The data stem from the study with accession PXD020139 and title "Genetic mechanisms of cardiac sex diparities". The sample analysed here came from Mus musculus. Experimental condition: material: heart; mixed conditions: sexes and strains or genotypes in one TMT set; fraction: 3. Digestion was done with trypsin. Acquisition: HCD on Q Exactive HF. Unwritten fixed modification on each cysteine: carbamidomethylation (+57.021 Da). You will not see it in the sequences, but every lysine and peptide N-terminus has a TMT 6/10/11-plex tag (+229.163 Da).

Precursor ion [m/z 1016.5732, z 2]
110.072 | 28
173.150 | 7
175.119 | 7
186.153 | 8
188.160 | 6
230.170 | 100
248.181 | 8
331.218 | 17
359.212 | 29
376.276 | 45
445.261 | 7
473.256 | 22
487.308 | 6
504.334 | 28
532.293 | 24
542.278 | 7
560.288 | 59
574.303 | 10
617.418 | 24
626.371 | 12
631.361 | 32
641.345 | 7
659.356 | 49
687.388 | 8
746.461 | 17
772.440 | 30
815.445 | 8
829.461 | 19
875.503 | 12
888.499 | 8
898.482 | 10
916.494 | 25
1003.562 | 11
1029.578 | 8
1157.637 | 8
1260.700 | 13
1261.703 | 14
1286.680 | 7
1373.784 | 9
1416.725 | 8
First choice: ENSVLGSIQEELQK [99%]
Modifications: only the fixed ones
Elemental formula: C82[13C]8H152N20[15N]2O30
Error: +3.2 ppm
Protein's organism: Mus musculus
Measured neutral mass: 2031.132 Da
Explained peaks: whole tag 230.170 | b3 560.288 | b4 659.356 | y1 376.276 | a4 631.361 | b5 772.440 | b1 359.212 | y2 504.334 | b7 916.494 | y3 617.418 | a3 532.293 | b2 473.256 | b6 829.461 | y4 746.461 | a1 331.218 | y9 isotope 1261.703 | y9 1260.700 | y5 875.503 | y6 1003.562 | b7-H2O 898.482 | y10 1373.784 | a7 888.499 | b8 1029.578 | b9 1157.637 | a2 445.261 | b10 1286.680 | b4-H2O 641.345 | b3-H2O 542.278 | y2-NH3 487.308